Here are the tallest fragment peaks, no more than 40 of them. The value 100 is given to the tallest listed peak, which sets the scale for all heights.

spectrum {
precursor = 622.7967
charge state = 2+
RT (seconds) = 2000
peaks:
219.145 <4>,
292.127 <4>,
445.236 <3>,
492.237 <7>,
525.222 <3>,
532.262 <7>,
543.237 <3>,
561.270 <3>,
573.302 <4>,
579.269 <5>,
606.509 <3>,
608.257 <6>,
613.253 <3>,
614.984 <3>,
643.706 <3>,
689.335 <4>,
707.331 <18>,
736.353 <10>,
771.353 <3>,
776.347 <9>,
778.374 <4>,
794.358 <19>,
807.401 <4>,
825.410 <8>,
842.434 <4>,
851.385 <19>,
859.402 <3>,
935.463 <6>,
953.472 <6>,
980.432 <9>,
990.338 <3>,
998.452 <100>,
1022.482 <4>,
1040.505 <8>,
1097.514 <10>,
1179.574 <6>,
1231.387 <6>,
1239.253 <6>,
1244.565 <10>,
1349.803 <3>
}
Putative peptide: FVFDKTSQSW
Chance of being right: 99%
Not ruled out: none in contention
Precursor mass error: -6.8 ppm
Share of listed intensity explained: 60%
Bonds covered: 8 of 9
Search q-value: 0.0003
Protein: Ran-binding protein 3 (RANBP3, Q9H6Z4)
Residues: 409-418
Organism: Homo sapiens
Precursor neutral mass: 1243.579 Da
Residues the ladder does not order: T6-S7
Peak annotations: a2 at 219.145 | y2 at 292.127 | int KTSQ at 445.236 | int FDKT at 492.237 | y5 at 608.257 | y6 at 736.353 | b7-H2O at 807.401 | b7 at 825.410 | y7 at 851.385 | b8-H2O at 935.463 | b8 at 953.472 | y8-H2O at 980.432 | y8 at 998.452 | b9-H2O at 1022.482 | b9 at 1040.505 | y9 at 1097.514

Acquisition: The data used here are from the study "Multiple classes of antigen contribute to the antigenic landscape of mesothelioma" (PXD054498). The origin of the sample is Homo sapiens. Recorded for this sample: material: pleural effusion cells; clinical group: epithelioid malignant pleural mesothelioma; extract: HLA class I peptides (W6/32 immunoprecipitation). No digest: the peptides were measured without adding a protease. Instrument used: Bruker Daltonics timsTOF series.